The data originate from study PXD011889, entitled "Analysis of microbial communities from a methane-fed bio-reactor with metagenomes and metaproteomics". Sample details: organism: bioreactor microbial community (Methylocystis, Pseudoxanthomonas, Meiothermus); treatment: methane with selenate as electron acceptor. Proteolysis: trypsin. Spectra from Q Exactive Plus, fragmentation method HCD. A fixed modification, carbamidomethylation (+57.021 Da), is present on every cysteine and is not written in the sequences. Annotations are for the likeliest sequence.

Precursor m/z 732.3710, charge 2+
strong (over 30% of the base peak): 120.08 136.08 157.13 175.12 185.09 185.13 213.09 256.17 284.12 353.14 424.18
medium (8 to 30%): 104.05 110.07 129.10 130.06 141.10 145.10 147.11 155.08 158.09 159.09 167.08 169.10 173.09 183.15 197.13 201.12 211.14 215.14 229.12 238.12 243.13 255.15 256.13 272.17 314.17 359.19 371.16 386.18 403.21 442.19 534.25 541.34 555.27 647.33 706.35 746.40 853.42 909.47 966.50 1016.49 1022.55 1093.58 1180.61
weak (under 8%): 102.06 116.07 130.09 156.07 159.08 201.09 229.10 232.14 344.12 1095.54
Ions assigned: 175.12 y1, 424.18 b5-H2O, 353.14 b4-H2O, 136.08 imm. Y, 371.16 b4, 909.47 y7, 403.21 y3, 1022.55 y8, 442.19 b5, 386.18 y3-NH3, 534.25 y4, 746.40 y6, 158.09 y1-NH3, 555.27 b6, 647.33 y5, 104.05 imm. M, 1093.58 y9
Best match: (+26)-DGATALYVLMPMR
Conf.: more likely than not